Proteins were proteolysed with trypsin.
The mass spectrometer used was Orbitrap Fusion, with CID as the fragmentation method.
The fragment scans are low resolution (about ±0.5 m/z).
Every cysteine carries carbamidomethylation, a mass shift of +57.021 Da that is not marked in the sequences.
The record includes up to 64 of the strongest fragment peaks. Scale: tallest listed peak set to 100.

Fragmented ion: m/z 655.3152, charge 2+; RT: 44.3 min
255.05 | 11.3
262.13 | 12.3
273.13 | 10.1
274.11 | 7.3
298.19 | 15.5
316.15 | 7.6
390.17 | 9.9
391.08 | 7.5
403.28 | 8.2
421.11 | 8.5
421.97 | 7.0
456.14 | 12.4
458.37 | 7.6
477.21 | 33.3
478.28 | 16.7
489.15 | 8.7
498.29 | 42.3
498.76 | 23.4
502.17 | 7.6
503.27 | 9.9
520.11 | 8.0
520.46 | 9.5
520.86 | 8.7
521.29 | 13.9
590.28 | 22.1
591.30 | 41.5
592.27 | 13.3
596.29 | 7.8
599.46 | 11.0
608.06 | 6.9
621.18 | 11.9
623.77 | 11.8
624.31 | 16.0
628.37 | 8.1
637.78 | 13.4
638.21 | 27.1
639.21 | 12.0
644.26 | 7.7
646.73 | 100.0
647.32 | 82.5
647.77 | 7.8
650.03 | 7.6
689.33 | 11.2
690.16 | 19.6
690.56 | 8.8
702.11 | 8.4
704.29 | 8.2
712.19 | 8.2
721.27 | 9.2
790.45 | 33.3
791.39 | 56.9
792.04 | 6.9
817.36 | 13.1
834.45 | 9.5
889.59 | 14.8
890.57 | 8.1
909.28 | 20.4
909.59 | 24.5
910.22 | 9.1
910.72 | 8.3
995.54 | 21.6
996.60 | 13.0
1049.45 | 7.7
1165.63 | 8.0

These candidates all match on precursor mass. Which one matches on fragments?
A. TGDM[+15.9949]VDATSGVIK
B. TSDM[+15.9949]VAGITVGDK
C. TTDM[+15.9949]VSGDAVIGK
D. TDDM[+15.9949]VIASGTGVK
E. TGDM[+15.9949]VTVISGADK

The answer is TGDM[+15.9949]VTVISGADK, option E.

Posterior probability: 99%
Explained peaks: 262.13 y2; 390.17 y4; 477.21 y5; 590.28 y6; 689.33 y7; 790.45 y8; 889.59 y9; 274.11 b3; 421.11 b4; 520.11 b5; 621.18 b6; 316.15 y3-NH3; 502.17 b5-H2O; 646.73 prec-H2O²⁺; 890.57 y9+i